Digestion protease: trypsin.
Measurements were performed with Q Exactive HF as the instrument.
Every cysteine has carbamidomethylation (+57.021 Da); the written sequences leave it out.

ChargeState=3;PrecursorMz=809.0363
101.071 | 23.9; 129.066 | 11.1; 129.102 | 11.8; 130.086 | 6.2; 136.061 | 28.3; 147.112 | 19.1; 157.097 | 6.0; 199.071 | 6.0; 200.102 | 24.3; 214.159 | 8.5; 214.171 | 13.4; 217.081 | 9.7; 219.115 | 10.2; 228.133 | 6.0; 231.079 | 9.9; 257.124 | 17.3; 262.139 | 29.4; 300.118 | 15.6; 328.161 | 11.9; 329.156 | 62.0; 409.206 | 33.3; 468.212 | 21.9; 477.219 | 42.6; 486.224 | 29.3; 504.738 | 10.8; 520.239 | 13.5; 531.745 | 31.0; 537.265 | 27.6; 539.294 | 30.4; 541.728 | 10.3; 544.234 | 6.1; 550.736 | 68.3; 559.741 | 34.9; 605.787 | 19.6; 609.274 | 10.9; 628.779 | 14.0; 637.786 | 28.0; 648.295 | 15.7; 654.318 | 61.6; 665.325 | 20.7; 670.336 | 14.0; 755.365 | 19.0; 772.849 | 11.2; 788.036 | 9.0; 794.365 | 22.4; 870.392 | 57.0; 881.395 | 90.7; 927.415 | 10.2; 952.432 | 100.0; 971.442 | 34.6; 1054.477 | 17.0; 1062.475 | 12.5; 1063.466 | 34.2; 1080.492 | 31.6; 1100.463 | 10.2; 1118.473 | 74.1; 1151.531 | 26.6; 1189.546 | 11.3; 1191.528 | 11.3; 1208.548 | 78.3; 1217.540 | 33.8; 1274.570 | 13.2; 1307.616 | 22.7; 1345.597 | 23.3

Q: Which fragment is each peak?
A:
Imm-Q 101.07
int(GA) 129.07
y1-18 129.10
y1-17 130.09
y1 147.11
int(VG) 157.10
int(DT-18) 199.07
int(AQ) 200.10
int(DT) 217.08
int(VGA) 228.13
int(QQ) 257.12
y2 262.14
int(GAQA) 328.16
b3 329.16
y3 409.21
y8-17^2+ 468.21
b9-18^2+ 477.22
b9^2+ 486.22
y4-17 520.24
y9-18^2+ 531.75
y4 537.27
b5 539.29
b10-18^2+ 550.74
b10^2+ 559.74
b11^2+ 609.27
b12-18^2+ 628.78
b12^2+ 637.79
y5-17 648.30
b6 654.32
y5 665.33
b7 755.37
b15^2+ 772.85
y6 794.37
b8 870.39
y7 881.40
y8 952.43
b9 971.44
b10-64 1054.48
y9-18 1062.48
y9-17 1063.47
y9 1080.49
b10-18 1100.46
b10 1118.47
y10 1151.53
a11 1189.55
y11-17 1191.53
y11 1208.55
b11 1217.54
b12 1274.57
y12 1307.62
b13 1345.60

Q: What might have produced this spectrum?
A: RGDPLDTDTM(ox)VGAQASEQQFDK, 0.99

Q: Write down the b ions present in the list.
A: b3, b5, b6, b7, b8, b9, b10, b11, b12, b13 and b15.

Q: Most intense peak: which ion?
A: Peak m/z 952.432 -> y8: the last 8 residues (ASEQQFDK), charge 1+.